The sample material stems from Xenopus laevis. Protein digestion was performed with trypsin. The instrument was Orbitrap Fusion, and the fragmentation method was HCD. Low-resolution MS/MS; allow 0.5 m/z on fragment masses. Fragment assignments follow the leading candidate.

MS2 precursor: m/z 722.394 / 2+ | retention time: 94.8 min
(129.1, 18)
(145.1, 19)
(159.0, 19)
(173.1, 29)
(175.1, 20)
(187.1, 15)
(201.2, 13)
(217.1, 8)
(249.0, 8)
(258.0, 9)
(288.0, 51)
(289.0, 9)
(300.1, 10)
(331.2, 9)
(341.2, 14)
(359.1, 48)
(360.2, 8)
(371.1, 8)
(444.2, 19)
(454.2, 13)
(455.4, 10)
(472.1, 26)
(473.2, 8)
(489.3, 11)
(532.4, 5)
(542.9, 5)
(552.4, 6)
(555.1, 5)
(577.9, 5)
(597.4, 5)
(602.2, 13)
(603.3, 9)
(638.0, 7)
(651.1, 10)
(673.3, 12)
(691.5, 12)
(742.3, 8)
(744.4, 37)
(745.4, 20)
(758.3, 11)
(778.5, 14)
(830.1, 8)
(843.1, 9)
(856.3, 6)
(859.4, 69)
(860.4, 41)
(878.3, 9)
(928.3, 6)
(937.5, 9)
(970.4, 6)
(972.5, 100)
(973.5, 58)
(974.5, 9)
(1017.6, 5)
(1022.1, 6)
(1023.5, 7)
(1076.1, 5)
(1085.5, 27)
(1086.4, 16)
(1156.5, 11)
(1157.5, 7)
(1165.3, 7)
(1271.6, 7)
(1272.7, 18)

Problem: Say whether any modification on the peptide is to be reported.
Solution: None.

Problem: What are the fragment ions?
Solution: 175.1 is y1, 489.3 is y4, 602.2 is y5, 673.3 is y6, 744.4 is y7, 859.4 is y8, 972.5 is y9, 1085.5 is y10, 1271.6 is y12, 173.1 is b2, 288.0 is b3, 359.1 is b4, 472.1 is b5, 1156.5 is b12, 341.2 is b4-H2O, 454.2 is b5-H2O, 145.1 is a2, 444.2 is a5, 360.2 is b4 M+1, 473.2 is b5 M+1, 745.4 is y7 M+1, 860.4 is y8 M+1, 973.5 is y9 M+1, 1086.4 is y10 M+1, 1157.5 is b12 M+1

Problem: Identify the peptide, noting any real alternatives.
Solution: TADAIIDAALNSLR - 99%

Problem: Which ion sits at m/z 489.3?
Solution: You are looking at y4 at m/z 489.3, which corresponds to the last 4 residues (NSLR), charge 1+.

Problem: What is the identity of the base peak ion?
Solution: m/z: 972.5 | Ion: y9 | Description: the last 9 residues (IDAALNSLR), charge 1+